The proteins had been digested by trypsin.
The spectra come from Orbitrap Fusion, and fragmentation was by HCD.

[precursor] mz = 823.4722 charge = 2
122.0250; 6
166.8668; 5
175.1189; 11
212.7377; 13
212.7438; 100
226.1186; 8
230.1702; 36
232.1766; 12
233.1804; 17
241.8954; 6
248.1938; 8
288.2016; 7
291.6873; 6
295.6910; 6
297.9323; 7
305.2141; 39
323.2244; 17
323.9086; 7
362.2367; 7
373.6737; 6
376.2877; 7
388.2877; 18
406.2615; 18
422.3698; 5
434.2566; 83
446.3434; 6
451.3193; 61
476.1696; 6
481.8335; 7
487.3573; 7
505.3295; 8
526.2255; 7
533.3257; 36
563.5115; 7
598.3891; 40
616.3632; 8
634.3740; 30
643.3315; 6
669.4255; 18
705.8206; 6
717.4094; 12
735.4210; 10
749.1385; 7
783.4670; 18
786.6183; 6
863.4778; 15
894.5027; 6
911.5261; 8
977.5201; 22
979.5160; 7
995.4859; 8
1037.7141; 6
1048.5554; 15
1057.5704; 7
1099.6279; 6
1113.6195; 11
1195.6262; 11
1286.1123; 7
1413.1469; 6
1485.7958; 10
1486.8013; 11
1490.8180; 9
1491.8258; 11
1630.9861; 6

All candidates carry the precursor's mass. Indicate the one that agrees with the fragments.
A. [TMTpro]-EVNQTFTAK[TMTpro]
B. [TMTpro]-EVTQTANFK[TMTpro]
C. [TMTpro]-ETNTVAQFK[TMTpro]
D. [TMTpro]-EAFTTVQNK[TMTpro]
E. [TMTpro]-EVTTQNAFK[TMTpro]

(E)
How many b and y ions match? 5 for A, 10 for B, 5 for C, 3 for D and 14 for E.

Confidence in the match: secure, 99%
Peaks accounted for:
| m/z | ion |
|---|---|
| 451.3193 | y1 |
| 598.3891 | y2 |
| 669.4255 | y3 |
| 783.4670 | y4 |
| 911.5261 | y5 |
| 1113.6195 | y7 |
| 434.2566 | b1 |
| 533.3257 | b2 |
| 634.3740 | b3 |
| 735.4210 | b4 |
| 863.4778 | b5 |
| 977.5201 | b6 |
| 1048.5554 | b7 |
| 1195.6262 | b8 |
| 894.5027 | y5-17 |
| 616.3632 | b3-18 |
| 717.4094 | b4-18 |
| 406.2615 | a1 |
| 505.3295 | a2 |
| 305.2141 | intact tag |